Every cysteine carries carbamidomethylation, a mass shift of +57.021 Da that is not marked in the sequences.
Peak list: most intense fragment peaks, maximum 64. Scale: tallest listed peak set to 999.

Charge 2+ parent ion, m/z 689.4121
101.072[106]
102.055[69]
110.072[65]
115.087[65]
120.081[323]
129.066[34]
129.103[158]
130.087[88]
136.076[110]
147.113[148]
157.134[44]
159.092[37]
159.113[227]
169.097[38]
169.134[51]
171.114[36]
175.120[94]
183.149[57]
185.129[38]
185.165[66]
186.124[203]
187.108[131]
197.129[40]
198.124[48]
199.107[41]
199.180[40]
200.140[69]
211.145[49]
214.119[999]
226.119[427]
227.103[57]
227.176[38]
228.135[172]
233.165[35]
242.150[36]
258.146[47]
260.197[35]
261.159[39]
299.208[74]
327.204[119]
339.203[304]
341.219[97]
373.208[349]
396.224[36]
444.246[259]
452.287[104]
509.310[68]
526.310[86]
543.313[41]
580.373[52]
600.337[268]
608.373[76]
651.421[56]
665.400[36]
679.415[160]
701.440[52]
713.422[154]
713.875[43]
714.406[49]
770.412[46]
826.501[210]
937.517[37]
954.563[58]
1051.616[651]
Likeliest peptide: (carb)-GLLPQLLGVAPEK, 70% or (carb)-GLIPQLIGVAPEK, 30%
Measured neutral mass: 1376.810 Da
Ion assignments, taking the likeliest candidate:
Q immonium: 101.072
E immonium: 102.055
y1-H2O: 129.103
y1-NH3: 130.087
y1: 147.113
internal AP: 169.097
internal LG: 171.114
internal LP-CO: 183.149
a2: 186.124
internal PQ-CO: 198.124
internal PE-CO: 199.107
internal LL-CO: 199.180
internal LP: 211.145
b2: 214.119
internal PQ: 226.119
internal PE: 227.103
internal LL: 227.176
internal GVA: 228.135
internal QL: 242.150
y2-H2O: 258.146
a3: 299.208
b3: 327.204
internal LPQ: 339.203
internal LGVA: 341.219
y3: 373.208
y4: 444.246
internal LLPQ: 452.287
internal PQLLG: 509.310
y10++: 526.310
y5: 543.313
y6: 600.337
internal PQLLGV: 608.373
b6: 665.400
y7: 713.422
y8: 826.501
y9: 954.563
y10: 1051.616

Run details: The sample was obtained from Homo sapiens. Recorded for this sample: material: cell line; strain: COV318. Protein cleavage by trypsin. These are HCD spectra.